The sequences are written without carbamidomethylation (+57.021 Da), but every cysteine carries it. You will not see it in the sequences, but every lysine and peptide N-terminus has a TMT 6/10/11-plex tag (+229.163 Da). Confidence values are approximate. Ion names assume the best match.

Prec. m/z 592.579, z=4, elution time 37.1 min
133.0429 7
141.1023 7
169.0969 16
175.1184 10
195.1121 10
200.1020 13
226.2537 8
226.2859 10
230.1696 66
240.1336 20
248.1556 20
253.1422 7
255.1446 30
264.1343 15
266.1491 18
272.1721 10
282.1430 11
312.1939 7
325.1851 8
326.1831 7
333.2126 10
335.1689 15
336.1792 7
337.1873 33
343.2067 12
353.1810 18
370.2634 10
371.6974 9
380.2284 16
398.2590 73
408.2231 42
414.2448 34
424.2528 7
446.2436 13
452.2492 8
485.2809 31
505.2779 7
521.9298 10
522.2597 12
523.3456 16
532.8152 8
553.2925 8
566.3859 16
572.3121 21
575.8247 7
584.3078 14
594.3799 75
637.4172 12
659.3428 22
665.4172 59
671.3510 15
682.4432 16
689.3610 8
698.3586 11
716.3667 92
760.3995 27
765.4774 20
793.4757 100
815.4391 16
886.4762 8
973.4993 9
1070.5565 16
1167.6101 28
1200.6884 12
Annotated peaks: y1 = 175.1184; y2 = 272.1721; y3 = 343.2067; y4 = 414.2448; y5 = 485.2809; y6 = 572.3121; y7 = 659.3428; y8 = 716.3667; y9 = 815.4391; y9++ = 408.2231; y10 = 886.4762; y11 = 973.4993; y12 = 1070.5565; y13 = 1167.6101; y13++ = 584.3078; b2 = 398.2590; b4 = 594.3799; b5 = 665.4172; b6 = 793.4757; b11 = 1200.6884; y2-NH3 = 255.1446; y3-NH3 = 326.1831; y8-H2O = 698.3586; a2 = 370.2634; a4 = 566.3859; a5 = 637.4172; a6 = 765.4774; internal AP-CO = 141.1023; internal AP = 169.0969; internal PP = 195.1121; internal AQ = 200.1020; internal PAA = 240.1336; internal PPS-H2O = 264.1343; internal PPA = 266.1491; internal PPS = 282.1430; internal PPAA = 337.1873; internal APPS = 353.1810; internal PPSAV = 452.2492; internal PPAAAP = 505.2779; tag ion = 230.1696
Proposed peptide: PAPVAQPPAAAPPSAVGSSAAAPR
Posterior probability: 0.99
Other possibilities: none found
Calculated mass: 2366.2909 Da
Bond coverage: 17 of 23

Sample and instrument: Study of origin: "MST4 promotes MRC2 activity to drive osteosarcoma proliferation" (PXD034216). In terms of species, the sample is from Homo sapiens. The sample: strain: SaOS-2; material: osteosarcoma cells; tmt mix: MST4 overexpression and empty vector control, three replicates each. Enzymatic digestion was performed using trypsin. Fragmentation by HCD; spectra measured on Orbitrap Fusion.